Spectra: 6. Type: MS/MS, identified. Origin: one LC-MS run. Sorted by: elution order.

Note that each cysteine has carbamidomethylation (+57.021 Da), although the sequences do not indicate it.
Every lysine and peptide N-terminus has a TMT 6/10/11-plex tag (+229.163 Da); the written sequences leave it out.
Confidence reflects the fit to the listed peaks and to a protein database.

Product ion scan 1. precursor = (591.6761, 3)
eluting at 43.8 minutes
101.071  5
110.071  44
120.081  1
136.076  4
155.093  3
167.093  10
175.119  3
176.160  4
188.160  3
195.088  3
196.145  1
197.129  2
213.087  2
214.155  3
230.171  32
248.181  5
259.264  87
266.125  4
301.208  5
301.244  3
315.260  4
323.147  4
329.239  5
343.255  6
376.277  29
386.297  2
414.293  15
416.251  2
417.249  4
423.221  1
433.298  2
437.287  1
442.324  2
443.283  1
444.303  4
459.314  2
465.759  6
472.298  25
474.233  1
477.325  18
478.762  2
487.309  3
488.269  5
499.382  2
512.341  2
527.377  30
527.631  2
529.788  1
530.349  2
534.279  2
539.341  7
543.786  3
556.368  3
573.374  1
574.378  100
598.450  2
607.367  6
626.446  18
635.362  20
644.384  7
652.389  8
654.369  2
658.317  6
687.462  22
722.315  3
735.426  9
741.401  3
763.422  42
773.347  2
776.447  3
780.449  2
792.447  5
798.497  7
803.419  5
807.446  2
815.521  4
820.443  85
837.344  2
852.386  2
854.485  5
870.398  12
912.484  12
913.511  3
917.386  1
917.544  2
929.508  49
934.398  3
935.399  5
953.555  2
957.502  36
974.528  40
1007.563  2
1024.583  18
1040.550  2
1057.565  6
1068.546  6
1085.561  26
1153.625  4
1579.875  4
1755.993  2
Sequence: LEYQGHQLPTK at M+1
ID confidence: 0.99
Modifications: only the fixed ones
Elemental formula: C75[13C]8H132N18[15N]2O22
Calculated monoisotopic mass: 1771.0034 Da
Matched intensity: 60%
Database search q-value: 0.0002
Protein: AB hydrolase superfamily protein YvaM (yvaM, O32234)
Position in protein: 228-238
Residues the ladder does not order: none
Interpreted peaks: 101.071 -> imm. Q; 110.071 -> imm. H; 136.076 -> imm. Y; 167.093 -> int. GH-CO; 195.088 -> int. GH; 230.171 -> intact tag; 266.125 -> int. HQ; 315.260 -> a1; 323.147 -> int. QGH; 343.255 -> b1; 376.277 -> y1; 444.303 -> a2; 459.314 -> y2-H2O; 472.298 -> b2; 477.325 -> y2; 534.279 -> b7-H2O²⁺; 556.368 -> y3-H2O; 574.378 -> y3; 607.367 -> a3; 635.362 -> b3; 687.462 -> y4; 735.426 -> a4; 763.422 -> b4; 792.447 -> a5; 798.497 -> y5-NH3; 803.419 -> b5-NH3; 815.521 -> y5; 820.443 -> b5; 929.508 -> a6; 957.502 -> b6; 1057.565 -> a7; 1085.561 -> b7

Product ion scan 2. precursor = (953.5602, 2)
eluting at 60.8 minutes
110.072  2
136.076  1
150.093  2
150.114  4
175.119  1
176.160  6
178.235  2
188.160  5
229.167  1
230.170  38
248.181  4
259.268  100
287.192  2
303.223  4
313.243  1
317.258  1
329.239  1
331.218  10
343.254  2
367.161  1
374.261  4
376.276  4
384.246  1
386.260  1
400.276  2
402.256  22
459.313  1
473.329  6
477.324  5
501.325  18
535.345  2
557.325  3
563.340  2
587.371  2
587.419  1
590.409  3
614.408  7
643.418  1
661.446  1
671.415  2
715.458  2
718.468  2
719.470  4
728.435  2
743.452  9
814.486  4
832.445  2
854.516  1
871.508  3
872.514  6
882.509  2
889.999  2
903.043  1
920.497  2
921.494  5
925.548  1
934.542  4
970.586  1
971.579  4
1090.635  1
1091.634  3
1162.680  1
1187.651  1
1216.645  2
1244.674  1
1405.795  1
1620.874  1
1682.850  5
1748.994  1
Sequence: TAVIEAGVSEGALKT at M+2
ID confidence: 0.99
Modifications: only the fixed ones
Elemental formula: C78[13C]8H148N18[15N]2O27
Calculated monoisotopic mass: 1903.1032 Da
Matched intensity: 45%
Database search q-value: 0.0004
Protein: Probable murein peptide carboxypeptidase (ykfA, O34851)
Position in protein: 305-319
Residues the ladder does not order: S9-E10, K14-T15
Interpreted peaks: 230.170 -> intact tag; 303.223 -> a1; 331.218 -> b1; 374.261 -> a2; 384.246 -> b2-H2O; 402.256 -> b2; 459.313 -> y2-H2O; 473.329 -> a3; 477.324 -> y2; 501.325 -> b3; 590.409 -> y3; 614.408 -> b4; 661.446 -> y4; 715.458 -> a5; 718.468 -> y5; 719.470 -> y5 iso1; 743.452 -> b5; 814.486 -> b6; 871.508 -> b7; 872.514 -> b7 iso1; 934.542 -> y7; 970.586 -> b8; 1090.635 -> y9; 1091.634 -> y9 iso1

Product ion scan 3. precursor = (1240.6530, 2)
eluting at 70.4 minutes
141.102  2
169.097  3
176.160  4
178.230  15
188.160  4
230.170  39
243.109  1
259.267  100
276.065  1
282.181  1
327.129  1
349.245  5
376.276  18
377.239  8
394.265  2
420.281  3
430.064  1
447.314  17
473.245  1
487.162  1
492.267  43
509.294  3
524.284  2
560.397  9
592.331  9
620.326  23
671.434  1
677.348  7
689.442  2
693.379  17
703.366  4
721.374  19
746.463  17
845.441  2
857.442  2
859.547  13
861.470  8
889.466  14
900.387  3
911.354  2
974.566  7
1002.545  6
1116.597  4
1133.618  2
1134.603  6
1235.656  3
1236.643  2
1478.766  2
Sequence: FDQTPALNQTCDIGEIAK at M+1
ID confidence: 0.99
Modifications: only the fixed ones
Elemental formula: C102[13C]8H177N25[15N]2O35S
Calculated monoisotopic mass: 2478.2830 Da
Matched intensity: 66%
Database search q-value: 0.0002
Protein: Ribonuclease J2 (rnjB, O31760)
Position in protein: 167-184
Residues the ladder does not order: P5-A6
Interpreted peaks: 141.102 -> int. PA-CO; 169.097 -> int. PA; 230.170 -> intact tag; 243.109 -> int. NQ; 276.065 -> int. CD; 282.181 -> int. PAL; 349.245 -> a1; 376.276 -> y1; 377.239 -> b1; 447.314 -> y2; 492.267 -> b2; 524.284 -> int. PALNQ; 560.397 -> y3; 592.331 -> a3; 620.326 -> b3; 671.434 -> y4-H2O; 689.442 -> y4; 693.379 -> a4; 703.366 -> b4-H2O; 721.374 -> b4; 746.463 -> y5; 859.547 -> y6; 861.470 -> a6; 889.466 -> b6; 974.566 -> y7; 1002.545 -> b7; 1116.597 -> b8; 1134.603 -> y8; 1235.656 -> y9

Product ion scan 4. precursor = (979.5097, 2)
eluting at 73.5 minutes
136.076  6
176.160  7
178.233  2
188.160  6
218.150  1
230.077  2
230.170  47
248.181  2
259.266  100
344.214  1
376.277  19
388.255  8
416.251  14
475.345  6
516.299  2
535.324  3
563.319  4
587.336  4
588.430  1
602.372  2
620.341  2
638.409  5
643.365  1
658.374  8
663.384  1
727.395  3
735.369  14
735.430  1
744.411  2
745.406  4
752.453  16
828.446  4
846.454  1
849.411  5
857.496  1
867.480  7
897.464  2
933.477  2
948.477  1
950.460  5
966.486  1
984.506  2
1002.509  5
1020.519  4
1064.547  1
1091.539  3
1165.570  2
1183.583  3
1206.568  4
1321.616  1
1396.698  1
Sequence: WFGDNELN(deam)NYVK
ID confidence: 0.99
Modifications: deamidation on N8
Elemental formula: C85[13C]8H134N18[15N]2O26
Calculated monoisotopic mass: 1956.9987 Da
Precursor error: +3.1 ppm
Matched intensity: 47%
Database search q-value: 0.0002
Protein: Spore coat protein SA (cotSA, P46915)
Position in protein: 232-243
Residues the ladder does not order: E6-L7
Interpreted peaks: 136.076 -> imm. Y; 230.170 -> intact tag; 376.277 -> y1; 388.255 -> a1; 416.251 -> b1; 475.345 -> y2; 535.324 -> a2; 563.319 -> b2; 620.341 -> b3; 638.409 -> y3; 735.369 -> b4; 735.430 -> y4-NH3; 752.453 -> y4; 849.411 -> b5; 867.480 -> y5; 1091.539 -> b7; 1206.568 -> b8

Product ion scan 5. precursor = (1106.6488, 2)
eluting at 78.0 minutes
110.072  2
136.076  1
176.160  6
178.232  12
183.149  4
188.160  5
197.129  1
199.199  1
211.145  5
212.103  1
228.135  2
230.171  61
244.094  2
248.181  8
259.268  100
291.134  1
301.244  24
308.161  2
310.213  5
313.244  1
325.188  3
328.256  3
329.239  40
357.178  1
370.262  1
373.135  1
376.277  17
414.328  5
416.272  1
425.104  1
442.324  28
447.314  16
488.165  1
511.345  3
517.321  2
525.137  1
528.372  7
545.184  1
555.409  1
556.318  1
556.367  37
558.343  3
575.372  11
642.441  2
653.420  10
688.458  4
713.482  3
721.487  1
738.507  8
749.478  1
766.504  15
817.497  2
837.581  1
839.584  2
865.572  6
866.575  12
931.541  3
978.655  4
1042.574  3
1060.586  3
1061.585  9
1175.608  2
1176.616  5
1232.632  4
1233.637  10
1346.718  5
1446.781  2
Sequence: VLNPIVIGN(deam)ENEIQAK at M+2
ID confidence: 0.90
Modifications: deamidation on N9
Elemental formula: C93[13C]8H170N22[15N]2O30
Calculated monoisotopic mass: 2209.2724 Da
Matched intensity: 69%
Protein: Phosphate acetyltransferase (pta, P39646)
Position in protein: 41-56
Residues the ladder does not order: none
Interpreted peaks: 183.149 -> int. PI-CO; 211.145 -> int. PI; 212.103 -> int. NP; 228.135 -> int. LN; 230.171 -> intact tag; 244.094 -> int. EN; 301.244 -> a1; 310.213 -> int. PIV; 325.188 -> int. LNP; 329.239 -> b1; 357.178 -> int. NEI; 373.135 -> int. ENE; 376.277 -> y1; 414.328 -> a2; 442.324 -> b2; 447.314 -> y2; 488.165 -> int. N(deam)ENE; 528.372 -> a3; 556.367 -> b3; 558.343 -> y3-NH3; 575.372 -> y3; 653.420 -> b4; 688.458 -> y4; 738.507 -> a5; 749.478 -> b5-NH3; 766.504 -> b5; 817.497 -> y5; 837.581 -> a6; 865.572 -> b6; 866.575 -> b6 iso1; 931.541 -> y6; 978.655 -> b7; 1042.574 -> y7-H2O; 1060.586 -> y7; 1061.585 -> y7 iso1; 1175.608 -> y8; 1176.616 -> y8 iso1; 1232.632 -> y9; 1233.637 -> y9 iso1

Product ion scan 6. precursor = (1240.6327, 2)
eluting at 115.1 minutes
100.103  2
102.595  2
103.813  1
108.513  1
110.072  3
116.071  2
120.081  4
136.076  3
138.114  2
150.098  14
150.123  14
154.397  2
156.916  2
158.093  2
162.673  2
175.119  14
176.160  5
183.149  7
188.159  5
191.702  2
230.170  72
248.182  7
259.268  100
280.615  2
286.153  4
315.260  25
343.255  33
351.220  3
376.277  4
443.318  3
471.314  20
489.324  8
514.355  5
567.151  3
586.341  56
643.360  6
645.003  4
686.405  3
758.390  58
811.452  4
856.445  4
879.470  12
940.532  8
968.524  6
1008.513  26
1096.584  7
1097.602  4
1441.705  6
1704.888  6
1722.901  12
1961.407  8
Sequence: IQN(deam)GDPIAGLFDEFTQTVQR at M+1
ID confidence: 0.90
Modifications: deamidation on N3
Elemental formula: C107[13C]4H172N27[15N]O36
Calculated monoisotopic mass: 2478.2594 Da
Matched intensity: 59%
Protein: Probable spore germination lipoprotein YhcN (yhcN, P54598)
Position in protein: 164-183
Residues the ladder does not order: P6-I7, A8-G9, L10-D12, F14-Q19
Interpreted peaks: 120.081 -> imm. F; 158.093 -> y1-NH3; 175.119 -> y1; 230.170 -> intact tag; 286.153 -> y2-NH3; 315.260 -> a1; 343.255 -> b1; 443.318 -> a2; 471.314 -> b2; 586.341 -> b3; 643.360 -> b4; 758.390 -> b5; 879.470 -> y7; 940.532 -> a7; 968.524 -> b7; 1008.513 -> y8; 1096.584 -> b9

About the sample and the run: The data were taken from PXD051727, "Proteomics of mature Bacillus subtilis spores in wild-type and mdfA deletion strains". Taxon: Bacillus subtilis PY79. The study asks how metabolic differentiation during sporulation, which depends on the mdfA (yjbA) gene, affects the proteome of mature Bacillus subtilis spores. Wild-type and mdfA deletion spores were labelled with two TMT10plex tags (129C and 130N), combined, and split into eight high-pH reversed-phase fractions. Digestion enzyme: trypsin. The instrument in this experiment was Orbitrap Fusion.